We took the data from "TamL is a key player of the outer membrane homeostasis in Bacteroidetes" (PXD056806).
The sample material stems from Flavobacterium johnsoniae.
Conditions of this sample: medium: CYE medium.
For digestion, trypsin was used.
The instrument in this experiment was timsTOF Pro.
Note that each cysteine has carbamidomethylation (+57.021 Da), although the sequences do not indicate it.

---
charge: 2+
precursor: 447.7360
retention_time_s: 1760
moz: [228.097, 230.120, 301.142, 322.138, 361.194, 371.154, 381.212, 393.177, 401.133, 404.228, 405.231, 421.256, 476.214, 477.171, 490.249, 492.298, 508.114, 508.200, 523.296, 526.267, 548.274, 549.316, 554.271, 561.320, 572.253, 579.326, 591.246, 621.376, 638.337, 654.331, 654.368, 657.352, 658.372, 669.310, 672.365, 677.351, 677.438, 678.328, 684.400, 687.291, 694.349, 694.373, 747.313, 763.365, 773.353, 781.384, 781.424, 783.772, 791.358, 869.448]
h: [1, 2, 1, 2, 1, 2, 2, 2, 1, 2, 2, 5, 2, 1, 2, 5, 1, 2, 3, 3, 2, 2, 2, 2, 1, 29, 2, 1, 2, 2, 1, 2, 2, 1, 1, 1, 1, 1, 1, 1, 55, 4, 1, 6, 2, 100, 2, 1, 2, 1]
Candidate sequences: {"ISDSAFVR": 0.99}
Mods: none
Formula: C39H63N11O13
Calculated monoisotopic mass: 893.4607 Da
Intensity explained: 73%
Order not fixed by the main ion series: F6-R8
Annotation:
y3	421.256
y4	492.298
y5	579.326
y6	694.349
y7	781.384
y3-NH3	404.228
y5-H2O	561.320
y7-H2O	763.365